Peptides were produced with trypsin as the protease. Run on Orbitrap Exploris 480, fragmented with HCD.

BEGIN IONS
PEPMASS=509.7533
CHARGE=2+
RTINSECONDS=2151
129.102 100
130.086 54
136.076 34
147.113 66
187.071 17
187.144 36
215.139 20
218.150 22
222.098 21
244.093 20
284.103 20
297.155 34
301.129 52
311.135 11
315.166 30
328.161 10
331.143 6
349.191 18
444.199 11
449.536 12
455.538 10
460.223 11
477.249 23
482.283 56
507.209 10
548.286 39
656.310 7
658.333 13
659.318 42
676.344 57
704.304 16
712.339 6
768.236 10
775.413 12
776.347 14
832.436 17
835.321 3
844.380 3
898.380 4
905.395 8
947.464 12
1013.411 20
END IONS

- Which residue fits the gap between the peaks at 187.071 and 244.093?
  A difference of 57.022 is observed; it matches glycine (G), residue mass 57.021.

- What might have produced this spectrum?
  AN[+0.9840]GVQAQMAK - near certain, 99%

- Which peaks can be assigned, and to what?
  y1-H2O+ = 129.10, y1-NH3+ = 130.09, y1+ = 147.11, b2+ = 187.07, y2+ = 218.15, b3+ = 244.09, internal QAQ = 328.16, internal AQM = 331.14, y3+ = 349.19, y4-NH3+ = 460.22, y4+ = 477.25, y5+ = 548.29, y6-NH3+ = 659.32, y6+ = 676.34, y7+ = 775.41, y8+ = 832.44, y9+ = 947.46

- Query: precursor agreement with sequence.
  The expected m/z is 509.7529, making the error +0.7 ppm.